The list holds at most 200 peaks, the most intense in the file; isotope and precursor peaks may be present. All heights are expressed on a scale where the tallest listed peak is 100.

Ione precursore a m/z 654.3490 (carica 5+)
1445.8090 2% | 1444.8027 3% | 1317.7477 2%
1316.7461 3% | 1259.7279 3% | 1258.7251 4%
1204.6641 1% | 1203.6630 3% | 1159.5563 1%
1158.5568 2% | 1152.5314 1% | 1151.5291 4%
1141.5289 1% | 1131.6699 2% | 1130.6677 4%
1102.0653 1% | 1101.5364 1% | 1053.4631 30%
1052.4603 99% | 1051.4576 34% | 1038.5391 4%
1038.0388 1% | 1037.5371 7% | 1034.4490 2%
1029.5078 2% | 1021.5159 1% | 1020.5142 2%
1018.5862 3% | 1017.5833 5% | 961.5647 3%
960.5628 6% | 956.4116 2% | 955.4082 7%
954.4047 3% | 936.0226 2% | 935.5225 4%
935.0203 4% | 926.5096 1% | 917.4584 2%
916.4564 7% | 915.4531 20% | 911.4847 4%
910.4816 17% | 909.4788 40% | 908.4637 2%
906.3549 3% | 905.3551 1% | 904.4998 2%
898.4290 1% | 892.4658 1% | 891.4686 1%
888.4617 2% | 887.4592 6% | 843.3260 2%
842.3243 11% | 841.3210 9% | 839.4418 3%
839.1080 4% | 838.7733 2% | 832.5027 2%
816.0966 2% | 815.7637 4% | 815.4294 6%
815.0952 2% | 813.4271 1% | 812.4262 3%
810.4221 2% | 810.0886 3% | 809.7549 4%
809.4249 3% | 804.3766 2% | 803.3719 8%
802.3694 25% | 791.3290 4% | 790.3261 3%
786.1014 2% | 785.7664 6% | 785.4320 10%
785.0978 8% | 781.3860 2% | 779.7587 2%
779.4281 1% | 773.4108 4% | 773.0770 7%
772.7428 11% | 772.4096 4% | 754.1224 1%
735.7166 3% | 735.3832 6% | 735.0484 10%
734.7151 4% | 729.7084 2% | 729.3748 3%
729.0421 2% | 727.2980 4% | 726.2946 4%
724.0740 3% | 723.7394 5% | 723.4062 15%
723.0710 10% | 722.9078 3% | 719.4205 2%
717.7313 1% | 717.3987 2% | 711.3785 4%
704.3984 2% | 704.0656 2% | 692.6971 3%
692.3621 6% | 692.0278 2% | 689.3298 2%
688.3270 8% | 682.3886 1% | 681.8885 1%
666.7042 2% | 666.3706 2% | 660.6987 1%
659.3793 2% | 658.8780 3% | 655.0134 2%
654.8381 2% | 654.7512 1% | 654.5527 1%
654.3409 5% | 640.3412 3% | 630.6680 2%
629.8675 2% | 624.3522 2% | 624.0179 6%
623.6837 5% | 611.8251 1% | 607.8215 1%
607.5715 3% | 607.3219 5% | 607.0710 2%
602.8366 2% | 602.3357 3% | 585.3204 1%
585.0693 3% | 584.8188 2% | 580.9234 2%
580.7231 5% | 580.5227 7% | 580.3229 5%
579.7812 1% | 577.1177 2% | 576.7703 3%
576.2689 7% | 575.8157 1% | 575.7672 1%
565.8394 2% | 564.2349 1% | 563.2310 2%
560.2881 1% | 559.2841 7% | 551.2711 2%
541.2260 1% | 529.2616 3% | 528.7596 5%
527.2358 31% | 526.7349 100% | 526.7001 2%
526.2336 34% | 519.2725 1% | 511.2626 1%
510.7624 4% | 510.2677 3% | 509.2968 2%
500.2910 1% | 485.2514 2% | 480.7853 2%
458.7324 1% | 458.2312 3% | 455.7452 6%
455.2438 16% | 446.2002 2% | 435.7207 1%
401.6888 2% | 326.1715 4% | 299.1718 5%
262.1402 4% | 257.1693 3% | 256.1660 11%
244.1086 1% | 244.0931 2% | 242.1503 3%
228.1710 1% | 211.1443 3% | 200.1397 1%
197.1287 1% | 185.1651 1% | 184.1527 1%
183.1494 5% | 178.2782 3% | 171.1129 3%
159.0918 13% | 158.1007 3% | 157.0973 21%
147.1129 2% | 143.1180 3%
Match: DRSSIENLWGLQPRPPASLLQPTASYSRK
P(correct): 99%
Modified residues: none
Theoretical neutral mass: 3266.7160 Da
Bonds covered: 16 of 28
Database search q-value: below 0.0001
Species: Homo sapiens
Measured neutral mass: 3266.709 Da
Stretches of unproven order: D1-S4, P13-L19, S25-R28
Fragment matches:
- y1+, 147.1129
- y5+, 640.3412
- y6+, 711.3785
- y7+, 812.4262
- y8+, 909.4788
- y8++, 455.2438
- y9+, 1037.5371
- y9++, 519.2725
- y10++, 575.8157
- y17++, 935.0203
- y17+++, 623.6837
- y18+++, 666.3706
- y19+++, 704.0656
- y20+++, 723.0710
- y21+++, 785.0978
- b4+, 446.2002
- b5+, 559.2841
- b6+, 688.3270
- b7+, 802.3694
- b7++, 401.6888
- b8+, 915.4531
- b8++, 458.2312
- b9+, 1101.5364
- b9++, 551.2711
- b10+, 1158.5568
- b10++, 579.7812
- y8-H2O+, 891.4686
- y9-NH3+, 1020.5142
- y9-H2O++, 510.2677
- y9-NH3++, 510.7624
- y17-NH3++, 926.5096
- b8-NH3+, 898.4290
- b10-NH3+, 1141.5289
- a8+, 887.4592
- GLQ internal, 299.1718
- WGLQ internal, 485.2514
- Imm-W, 159.0918
- y8++ isotope, 455.7452
- b8++ isotope, 458.7324
- y9-NH3++ isotope, 511.2626
- b5+ isotope, 560.2881
- y17+++ isotope, 624.0179
- y17+++ 2nd isotope, 624.3522
- y18+++ isotope, 666.7042
- b6+ isotope, 689.3298
- y19+++ isotope, 704.3984
- y20+++ isotope, 723.4062
- y20+++ 2nd isotope, 723.7394
- y20+++ 3rd isotope, 724.0740
- y21+++ isotope, 785.4320
- y21+++ 2nd isotope, 785.7664
- y21+++ 3rd isotope, 786.1014
- b7+ isotope, 803.3719
- b7+ 2nd isotope, 804.3766
- y7+ isotope, 813.4271
- a8+ isotope, 888.4617
- y8-H2O+ isotope, 892.4658
- y8+ isotope, 910.4816
- y8+ 2nd isotope, 911.4847
- b8+ isotope, 916.4564
- b8+ 2nd isotope, 917.4584
- y17++ isotope, 935.5225
- y17++ 2nd isotope, 936.0226
- y9-NH3+ isotope, 1021.5159
- y9+ isotope, 1038.5391
- b10+ isotope, 1159.5563

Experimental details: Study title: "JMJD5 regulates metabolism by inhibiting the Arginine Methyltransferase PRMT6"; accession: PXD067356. The study's record names Homo sapiens and Mus musculus. Peptides were generated by digestion with trypsin. Mass spectrometer: Orbitrap Fusion Lumos. Fragmentation method: HCD.